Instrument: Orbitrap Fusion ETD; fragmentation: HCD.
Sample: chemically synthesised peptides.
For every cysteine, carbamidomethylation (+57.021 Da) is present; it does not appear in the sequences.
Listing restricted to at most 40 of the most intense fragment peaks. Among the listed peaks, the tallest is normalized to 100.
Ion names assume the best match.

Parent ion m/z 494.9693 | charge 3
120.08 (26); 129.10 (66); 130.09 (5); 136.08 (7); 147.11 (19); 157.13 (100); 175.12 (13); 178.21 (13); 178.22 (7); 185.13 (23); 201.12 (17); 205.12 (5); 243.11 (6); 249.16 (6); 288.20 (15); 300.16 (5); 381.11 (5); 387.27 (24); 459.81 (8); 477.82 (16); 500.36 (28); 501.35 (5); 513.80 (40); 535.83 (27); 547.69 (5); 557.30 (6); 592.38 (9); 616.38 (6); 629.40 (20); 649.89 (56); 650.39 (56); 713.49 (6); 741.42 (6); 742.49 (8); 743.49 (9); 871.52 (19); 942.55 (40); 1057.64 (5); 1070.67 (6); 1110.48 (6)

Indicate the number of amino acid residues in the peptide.
The peptide is 13 residues long.

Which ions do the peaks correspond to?
175.12,y1 +R
288.20,y2 +L
387.27,y3 +V
500.36,y4 +L
629.40,y5 +E
742.49,y6 +L
871.52,y7 +E
942.55,y8 +A
1070.67,y9 +K
535.83,y9 2+
592.38,y10 2+ +L
649.89,y11 2+ +D
185.13,b2 +AI
300.16,b3 +D
741.42,b7
157.13,a2
501.35,y4 13C
650.39,y11 2+ 13C

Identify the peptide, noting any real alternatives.
AIDLKAELELVLR
Certainty: firm, 99%
Also possible: n/a